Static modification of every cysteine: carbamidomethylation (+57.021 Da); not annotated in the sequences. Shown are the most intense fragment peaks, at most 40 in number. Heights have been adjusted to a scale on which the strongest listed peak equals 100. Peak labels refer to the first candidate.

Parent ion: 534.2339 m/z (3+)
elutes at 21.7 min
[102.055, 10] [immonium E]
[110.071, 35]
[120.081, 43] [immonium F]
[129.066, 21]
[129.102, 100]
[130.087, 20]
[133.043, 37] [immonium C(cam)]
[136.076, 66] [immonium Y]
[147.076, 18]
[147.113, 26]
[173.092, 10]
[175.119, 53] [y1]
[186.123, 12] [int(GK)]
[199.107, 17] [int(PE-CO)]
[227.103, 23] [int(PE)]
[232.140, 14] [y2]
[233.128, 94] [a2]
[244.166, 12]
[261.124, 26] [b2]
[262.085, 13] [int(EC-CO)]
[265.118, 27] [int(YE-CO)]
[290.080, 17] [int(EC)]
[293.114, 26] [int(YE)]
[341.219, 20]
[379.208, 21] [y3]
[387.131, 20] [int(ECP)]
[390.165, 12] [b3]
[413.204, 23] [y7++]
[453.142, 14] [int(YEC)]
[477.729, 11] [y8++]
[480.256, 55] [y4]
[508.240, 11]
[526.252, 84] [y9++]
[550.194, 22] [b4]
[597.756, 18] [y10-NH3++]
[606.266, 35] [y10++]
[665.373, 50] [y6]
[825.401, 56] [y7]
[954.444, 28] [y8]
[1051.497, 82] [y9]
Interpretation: PYECPECGKTFGR 99%
Elemental formula: C68H101N19O22S2; Precursor error: -0.7 ppm; Share of listed intensity explained: 79%; Backbone bonds with an ion: 10 of 12; Precursor neutral mass: 1599.680 Da; Order taken from the database: P1-Y2, G8-K9

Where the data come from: Experimental condition: run type: standard. Fragmentation was done with HCD. The peptides are synthetic standards.